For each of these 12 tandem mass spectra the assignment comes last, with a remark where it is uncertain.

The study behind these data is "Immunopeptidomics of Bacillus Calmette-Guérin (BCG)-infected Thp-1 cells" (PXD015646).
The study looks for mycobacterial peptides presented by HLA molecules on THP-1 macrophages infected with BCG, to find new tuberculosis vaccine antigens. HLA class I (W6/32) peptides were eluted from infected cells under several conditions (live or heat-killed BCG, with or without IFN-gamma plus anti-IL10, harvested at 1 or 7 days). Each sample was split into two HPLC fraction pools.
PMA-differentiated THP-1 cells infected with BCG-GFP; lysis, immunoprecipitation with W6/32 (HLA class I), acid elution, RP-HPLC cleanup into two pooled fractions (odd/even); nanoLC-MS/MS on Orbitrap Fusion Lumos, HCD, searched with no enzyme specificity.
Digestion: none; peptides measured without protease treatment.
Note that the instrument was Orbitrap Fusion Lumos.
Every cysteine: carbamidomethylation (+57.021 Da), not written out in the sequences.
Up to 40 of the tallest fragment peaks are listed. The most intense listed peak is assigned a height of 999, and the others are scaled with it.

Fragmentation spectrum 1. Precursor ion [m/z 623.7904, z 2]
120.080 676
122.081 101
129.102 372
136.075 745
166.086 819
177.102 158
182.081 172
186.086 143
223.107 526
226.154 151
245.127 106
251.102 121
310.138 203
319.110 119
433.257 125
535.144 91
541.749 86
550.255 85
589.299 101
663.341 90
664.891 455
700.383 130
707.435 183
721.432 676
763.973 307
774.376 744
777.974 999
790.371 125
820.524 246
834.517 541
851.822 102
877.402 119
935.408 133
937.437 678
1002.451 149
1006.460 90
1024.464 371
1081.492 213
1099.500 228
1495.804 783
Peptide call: FPKSEGQYSGF
Probability: 99%
PTMs: none; Mass error: -0.3 ppm; Protein match: P2X purinoceptor 7 (P2RX7, Q99572)
Assignments: 120.08 is imm. F | 136.08 is imm. Y | 166.09 is y1 | 186.09 is internal-GQ | 223.11 is y2 | 226.15 is internal-PK | 245.13 is b2 | 251.10 is internal-YS | 310.14 is y3 | 550.26 is y10++ | 589.30 is b5 | 774.38 is b7 | 937.44 is b8 | 1002.45 is y9 | 1006.46 is b9-H2O | 1024.46 is b9 | 1081.49 is b10 | 1099.50 is y10

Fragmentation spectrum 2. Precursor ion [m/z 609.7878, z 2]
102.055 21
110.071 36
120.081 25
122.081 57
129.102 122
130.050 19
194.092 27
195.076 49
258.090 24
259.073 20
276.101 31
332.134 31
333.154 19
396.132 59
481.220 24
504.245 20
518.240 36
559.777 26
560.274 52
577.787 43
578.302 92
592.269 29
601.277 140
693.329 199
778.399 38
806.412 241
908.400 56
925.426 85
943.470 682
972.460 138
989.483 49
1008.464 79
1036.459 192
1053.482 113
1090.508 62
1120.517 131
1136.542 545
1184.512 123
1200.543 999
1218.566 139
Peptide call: QM[Oxidation]HLDRQQF
Probability: 99%
PTMs: oxidation on M2; Mass error: -0.1 ppm; Protein match: Protein transport protein Sec24D (SEC24D, O94855)
Assignments: 110.07 is imm. H | 120.08 is imm. F | 258.09 is b2-H2O | 259.07 is b2-NH3 | 276.10 is b2 | 396.13 is b3-NH3 | 518.24 is b8-H2O++ | 577.79 is precursor-CH4SO++ | 578.30 is y4 | 601.28 is precursor-NH3++ | 693.33 is y5 | 806.41 is y6 | 908.40 is b7-NH3 | 925.43 is b7 | 943.47 is y7 | 989.48 is b8-CH4SO | 1036.46 is b8-NH3 | 1053.48 is b8 | 1090.51 is y8 | 1218.57 is precursor

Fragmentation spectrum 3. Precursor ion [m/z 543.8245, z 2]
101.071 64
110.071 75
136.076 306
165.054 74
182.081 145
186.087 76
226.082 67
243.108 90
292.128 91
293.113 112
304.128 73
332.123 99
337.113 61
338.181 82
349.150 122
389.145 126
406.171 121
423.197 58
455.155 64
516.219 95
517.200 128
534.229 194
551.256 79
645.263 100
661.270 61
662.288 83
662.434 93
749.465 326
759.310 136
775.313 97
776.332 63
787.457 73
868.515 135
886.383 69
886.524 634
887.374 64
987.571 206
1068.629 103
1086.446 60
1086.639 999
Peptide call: SLHSKFIRV
Probability: 75%
Other possibilities: SLHSKLFRV 10%
More than one peptide fits the precursor and some of the fragments.
Assignments for the leading candidate: 110.07 is imm. H | 338.18 is b3 | 662.43 is y5 | 749.47 is y6 | 868.52 is y7-H2O | 886.52 is y7 | 1086.64 is precursor

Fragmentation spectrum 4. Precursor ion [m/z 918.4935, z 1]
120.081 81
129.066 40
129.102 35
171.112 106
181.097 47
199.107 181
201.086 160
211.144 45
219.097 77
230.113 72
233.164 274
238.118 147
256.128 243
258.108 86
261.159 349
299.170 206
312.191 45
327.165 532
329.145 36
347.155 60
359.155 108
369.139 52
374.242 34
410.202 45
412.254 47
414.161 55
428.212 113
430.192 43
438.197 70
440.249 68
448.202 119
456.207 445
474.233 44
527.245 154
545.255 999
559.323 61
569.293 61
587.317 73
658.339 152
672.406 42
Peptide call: FLLPTGAEA
Probability: 99%
PTMs: none; Mass error: +0.4 ppm; Protein match: Cathepsin G (CTSG, P08311)
Assignments: 120.08 is imm. F | 129.07 is internal-GA | 171.11 is internal-PT-CO | 181.10 is internal-PT-H2O | 199.11 is internal-PT | 201.09 is y2-H2O | 211.14 is internal-LP | 219.10 is y2 | 230.11 is internal-TGA | 233.16 is a2 | 238.12 is internal-PTG-H2O | 256.13 is internal-PTG | 258.11 is internal-GAE | 261.16 is b2 | 312.19 is internal-LPT | 327.17 is internal-PTGA | 329.15 is y4-H2O | 347.16 is y4 | 359.16 is internal-TGAE | 374.24 is b3 | 430.19 is y5-H2O | 448.20 is y5 | 456.21 is internal-PTGAE | 527.25 is y6-H2O | 545.26 is y6 | 658.34 is y7

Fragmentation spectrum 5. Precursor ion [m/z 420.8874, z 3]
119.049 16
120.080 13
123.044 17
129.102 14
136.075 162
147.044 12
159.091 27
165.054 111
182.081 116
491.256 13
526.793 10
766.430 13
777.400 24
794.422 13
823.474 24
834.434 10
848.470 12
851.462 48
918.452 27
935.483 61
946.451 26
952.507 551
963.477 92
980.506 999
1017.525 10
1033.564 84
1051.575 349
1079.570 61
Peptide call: WPRRPTGEVY
Probability: 90%
PTMs: none; Mass error: -0.6 ppm; Protein match: Alpha-2-HS-glycoprotein (AHSG, P12763)
Assignments: 136.08 is imm. Y | 159.09 is imm. W | 182.08 is y1 | 777.40 is b6-NH3 | 823.47 is a7 | 834.43 is b7-NH3 | 851.46 is b7 | 952.51 is a8 | 963.48 is b8-NH3 | 980.51 is b8 | 1051.58 is a9 | 1079.57 is b9

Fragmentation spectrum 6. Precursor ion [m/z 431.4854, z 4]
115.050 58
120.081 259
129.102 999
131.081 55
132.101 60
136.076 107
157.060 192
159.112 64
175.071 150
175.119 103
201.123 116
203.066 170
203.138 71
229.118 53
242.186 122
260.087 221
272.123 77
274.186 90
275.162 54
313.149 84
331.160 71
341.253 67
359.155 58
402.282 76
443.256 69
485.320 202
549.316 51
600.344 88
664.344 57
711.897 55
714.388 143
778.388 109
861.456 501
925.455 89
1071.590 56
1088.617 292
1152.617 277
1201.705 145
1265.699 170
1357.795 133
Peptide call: VSDGVIKVFNDM[Oxidation]KVR
Probability: 99%
PTMs: oxidation on M12; Mass error: -0.5 ppm; Protein match: Cofilin-1 (CFL1, P23528)
Assignments: 120.08 is imm. F | 159.11 is a2 | 175.12 is y1 | 260.09 is internal-SDG | 272.12 is internal-DGV | 274.19 is y2 | 275.16 is y4++ | 331.16 is a4 | 341.25 is internal-VIK | 359.16 is b4 | 402.28 is y3 | 485.32 is y4-CH4SO | 549.32 is y4 | 600.34 is y5-CH4SO | 664.34 is y5 | 714.39 is y6-CH4SO | 778.39 is y6 | 861.46 is y7-CH4SO | 925.46 is y7 | 1088.62 is y9-CH4SO | 1152.62 is y9 | 1201.71 is y10-CH4SO | 1265.70 is y10 | 1357.80 is y12-CH4SO

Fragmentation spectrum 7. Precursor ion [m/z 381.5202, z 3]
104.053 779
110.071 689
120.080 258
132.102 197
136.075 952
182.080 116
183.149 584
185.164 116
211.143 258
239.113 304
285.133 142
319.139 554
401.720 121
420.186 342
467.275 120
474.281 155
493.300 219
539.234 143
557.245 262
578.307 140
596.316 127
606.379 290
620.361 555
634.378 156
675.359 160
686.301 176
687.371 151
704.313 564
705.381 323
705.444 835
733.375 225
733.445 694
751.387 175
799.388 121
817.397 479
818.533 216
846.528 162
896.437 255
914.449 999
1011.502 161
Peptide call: MPPLFHTHY
Probability: 99%
PTMs: none; Mass error: +0.8 ppm; Protein match: Poly(A) RNA polymerase GLD2 (TENT2, Q6PIY7)
Assignments: 104.05 is imm. M | 110.07 is imm. H | 120.08 is imm. F | 136.08 is imm. Y | 182.08 is y1 | 183.15 is internal-PL-CO | 211.14 is internal-PL | 239.11 is internal-HT | 285.13 is internal-FH | 319.14 is y2 | 420.19 is y3 | 539.23 is y4-H2O | 557.25 is y4 | 596.32 is internal-PLFHT | 686.30 is y5-H2O | 704.31 is y5 | 733.38 is internal-PLFHTH | 799.39 is y6-H2O | 817.40 is y6 | 896.44 is y7-H2O | 914.45 is y7 | 1011.50 is y8

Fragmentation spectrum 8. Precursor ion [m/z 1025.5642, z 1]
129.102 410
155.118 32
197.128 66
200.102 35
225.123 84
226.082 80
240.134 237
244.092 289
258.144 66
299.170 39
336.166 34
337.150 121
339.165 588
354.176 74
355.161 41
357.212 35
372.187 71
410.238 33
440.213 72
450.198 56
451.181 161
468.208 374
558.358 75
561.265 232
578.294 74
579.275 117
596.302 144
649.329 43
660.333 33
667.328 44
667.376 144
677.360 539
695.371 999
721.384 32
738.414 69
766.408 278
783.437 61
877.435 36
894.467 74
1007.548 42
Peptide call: [Gln->pyro-Glu]-QLNEKVAQL
Probability: 99%
PTMs: cyclisation to pyroglutamate on the N-terminus; Mass error: +1.6 ppm; Protein match: Lanosterol 14-alpha demethylase (CYP51A1, Q16850)
Assignments: 197.13 is a2 | 200.10 is internal-AQ | 225.12 is b2 | 226.08 is internal-NE-H2O | 240.13 is internal-EK-H2O | 244.09 is internal-NE | 258.14 is internal-EK | 299.17 is internal-VAQ | 339.17 is b3 | 354.18 is internal-NEK-H2O | 357.21 is internal-EKV | 372.19 is internal-NEK | 440.21 is a4 | 450.20 is b4-H2O | 451.18 is b4-NH3 | 468.21 is b4 | 558.36 is y5 | 578.29 is b5-H2O | 579.28 is b5-NH3 | 596.30 is b5 | 667.38 is a6 | 677.36 is b6-H2O | 695.37 is b6 | 738.41 is a7 | 766.41 is b7 | 783.44 is y7-H2O | 877.44 is b8-NH3 | 894.47 is b8 | 1007.55 is precursor-H2O

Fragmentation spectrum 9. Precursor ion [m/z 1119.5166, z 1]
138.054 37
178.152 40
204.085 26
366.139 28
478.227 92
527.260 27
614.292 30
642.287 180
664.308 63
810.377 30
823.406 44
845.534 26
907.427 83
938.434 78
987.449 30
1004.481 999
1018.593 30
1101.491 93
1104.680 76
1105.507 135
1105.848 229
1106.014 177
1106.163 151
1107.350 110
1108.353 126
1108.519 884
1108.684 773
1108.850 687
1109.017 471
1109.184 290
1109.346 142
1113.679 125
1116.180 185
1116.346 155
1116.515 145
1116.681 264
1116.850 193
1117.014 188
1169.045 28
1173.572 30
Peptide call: DPKDWPAQY
Probability: 90%
PTMs: none; Mass error: +5.4 ppm; Protein match: Non-structural maintenance of chromosomes element 3 homolog (NSMCE3, Q96MG7)
Assignments: 478.23 is y4 | 527.26 is internal-PKDW | 614.29 is a5 | 642.29 is b5 | 664.31 is y5 | 810.38 is b7 | 907.43 is y7 | 938.43 is b8 | 987.45 is y8-NH3 | 1004.48 is y8 | 1101.49 is precursor-H2O

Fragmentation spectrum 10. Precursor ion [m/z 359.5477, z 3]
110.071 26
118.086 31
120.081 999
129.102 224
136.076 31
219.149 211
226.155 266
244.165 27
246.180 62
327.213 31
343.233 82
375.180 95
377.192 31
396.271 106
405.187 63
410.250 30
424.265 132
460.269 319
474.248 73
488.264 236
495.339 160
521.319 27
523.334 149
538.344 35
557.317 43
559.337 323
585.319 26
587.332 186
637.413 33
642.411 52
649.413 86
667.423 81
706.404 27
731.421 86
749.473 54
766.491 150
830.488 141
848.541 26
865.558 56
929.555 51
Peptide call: FVARM[Oxidation]IPKV
Probability: 99%
PTMs: oxidation on M5; Mass error: +0.0 ppm; Protein match: Multifunctional methyltransferase subunit TRM112-like protein (TRMT112, Q9UI30)
Assignments: 118.09 is y1 | 120.08 is imm. F | 219.15 is a2 | 246.18 is y2 | 327.21 is internal-VAR | 343.23 is y3 | 375.18 is internal-ARM[Oxidation] | 474.25 is internal-VARM[Oxidation] | 488.26 is internal-ARM[Oxidation]I | 557.32 is b5-CH4SO | 766.49 is y7-CH4SO | 830.49 is y7 | 865.56 is y8-CH4SO | 929.56 is y8

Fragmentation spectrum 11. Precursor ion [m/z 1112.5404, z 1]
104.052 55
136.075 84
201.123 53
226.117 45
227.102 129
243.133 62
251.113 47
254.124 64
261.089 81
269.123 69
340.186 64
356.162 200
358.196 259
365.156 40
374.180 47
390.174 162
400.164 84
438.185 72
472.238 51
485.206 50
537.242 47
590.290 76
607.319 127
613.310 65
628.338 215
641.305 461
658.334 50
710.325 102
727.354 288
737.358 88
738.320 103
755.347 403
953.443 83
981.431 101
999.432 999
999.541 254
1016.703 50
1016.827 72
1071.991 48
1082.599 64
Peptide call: [Gln->pyro-Glu]-QLMERNPEI
Probability: 99%
PTMs: cyclisation to pyroglutamate on the N-terminus; Mass error: -0.1 ppm; Protein match: Ubiquilin-4 (UBQLN4, Q9NRR5)
Assignments: 104.05 is imm. M | 243.13 is y2-H2O | 340.19 is y3-H2O | 356.16 is b3 | 358.20 is y3 | 472.24 is y4 | 485.21 is b4 | 613.31 is a5 | 628.34 is y5 | 641.31 is b5 | 727.35 is a6 | 738.32 is b6-NH3 | 755.35 is b6

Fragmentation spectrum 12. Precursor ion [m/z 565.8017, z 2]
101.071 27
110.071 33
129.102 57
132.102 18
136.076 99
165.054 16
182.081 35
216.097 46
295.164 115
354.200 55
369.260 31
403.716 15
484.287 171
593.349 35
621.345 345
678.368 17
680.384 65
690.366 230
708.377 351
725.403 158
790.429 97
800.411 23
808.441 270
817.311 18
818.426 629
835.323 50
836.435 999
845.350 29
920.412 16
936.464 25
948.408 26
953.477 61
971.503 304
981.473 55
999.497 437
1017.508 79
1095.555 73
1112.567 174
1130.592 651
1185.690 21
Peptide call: RVIDHSQYL
Probability: 99%
PTMs: none; Mass error: +0.7 ppm; Protein match: BTB/POZ domain-containing protein 9 (BTBD9, Q96Q07)
Assignments: 101.07 is imm. Q | 110.07 is imm. H | 132.10 is y1 | 136.08 is imm. Y | 216.10 is internal-SQ | 295.16 is y2 | 369.26 is b3 | 484.29 is b4 | 593.35 is a5 | 621.35 is b5 | 680.38 is a6 | 690.37 is b6-H2O | 708.38 is b6 | 808.44 is a7 | 818.43 is b7-H2O | 836.44 is b7 | 971.50 is a8 | 999.50 is b8 | 1130.59 is precursor